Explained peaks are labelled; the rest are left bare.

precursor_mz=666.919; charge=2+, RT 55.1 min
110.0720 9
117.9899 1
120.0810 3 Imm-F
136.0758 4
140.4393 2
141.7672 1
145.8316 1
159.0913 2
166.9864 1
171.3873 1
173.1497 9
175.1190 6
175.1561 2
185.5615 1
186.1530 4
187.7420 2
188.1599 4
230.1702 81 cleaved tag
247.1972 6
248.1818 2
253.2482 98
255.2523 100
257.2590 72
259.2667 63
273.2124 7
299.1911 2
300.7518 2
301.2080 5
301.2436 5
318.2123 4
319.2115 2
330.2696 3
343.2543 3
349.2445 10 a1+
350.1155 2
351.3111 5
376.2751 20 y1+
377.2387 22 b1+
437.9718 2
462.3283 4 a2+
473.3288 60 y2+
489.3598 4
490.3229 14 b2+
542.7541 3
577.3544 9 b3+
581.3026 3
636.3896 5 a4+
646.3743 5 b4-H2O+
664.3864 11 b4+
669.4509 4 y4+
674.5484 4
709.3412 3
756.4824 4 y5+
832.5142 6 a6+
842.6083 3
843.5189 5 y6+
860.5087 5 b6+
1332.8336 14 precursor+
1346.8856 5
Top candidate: [TMT6plex]-FLSSPVPK[TMT6plex] (confidence 99%)
PTMs: a TMT 6/10/11-plex tag on the N-terminus and a TMT 6/10/11-plex tag on K8
Chemical formula: C58[13C]8H107N11[15N]2O15
Theoretical neutral mass: 1331.8219 Da
Explained intensity: 38%
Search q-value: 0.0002
From protein: Protein phosphatase methylesterase 1 (KIW84_025482, A0A9D4YKK5)
Taxon: Pisum sativum
Measured neutral mass: 1331.823 Da
Order taken from the database: P5-V6

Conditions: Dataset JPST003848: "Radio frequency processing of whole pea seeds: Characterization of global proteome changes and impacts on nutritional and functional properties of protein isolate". Sample from Lathyrus oleraceus subsp. oleraceus. Yellow pea seeds were treated with radio frequency processing and the protein isolate was analysed by TMT-labelled global proteomics. Runs are fractions of two TMT plexes; the mixed conditions are labelled within each run. The sample: material: seed protein isolate. Digested with trypsin. Data were collected on Q Exactive.